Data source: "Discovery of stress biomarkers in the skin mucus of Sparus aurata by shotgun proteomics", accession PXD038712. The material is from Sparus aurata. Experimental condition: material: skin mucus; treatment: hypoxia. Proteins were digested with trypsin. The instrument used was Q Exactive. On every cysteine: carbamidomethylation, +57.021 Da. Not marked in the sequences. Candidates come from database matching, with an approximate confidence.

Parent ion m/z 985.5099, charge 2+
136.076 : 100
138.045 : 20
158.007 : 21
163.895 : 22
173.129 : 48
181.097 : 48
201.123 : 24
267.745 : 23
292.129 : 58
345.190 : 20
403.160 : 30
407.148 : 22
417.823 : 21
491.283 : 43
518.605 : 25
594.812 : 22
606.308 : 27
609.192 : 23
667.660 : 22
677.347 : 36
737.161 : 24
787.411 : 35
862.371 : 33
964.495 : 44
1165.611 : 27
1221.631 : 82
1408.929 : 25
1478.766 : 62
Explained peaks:
immonium Y	136.076
a2	173.129
b2	201.123
internal-YQ	292.129
y5	491.283
y6	606.308
y7	677.347
y10	964.495
y13	1221.631
y16	1478.766
Match: SIYQGSLGSLSSLADSGSLK, 0.90
Modifications: none
Theoretical neutral mass: 1969.0004 Da
Precursor error: +2.5 ppm
Protein: TBC1 domain family member 4 (TBC1D4, A0A671UUS0)
Protein's organism: Sparus aurata
Stretches of unproven order: S1-I2, Y3-Q4, G5-L7, G8-L10, S11-L13, S16-K20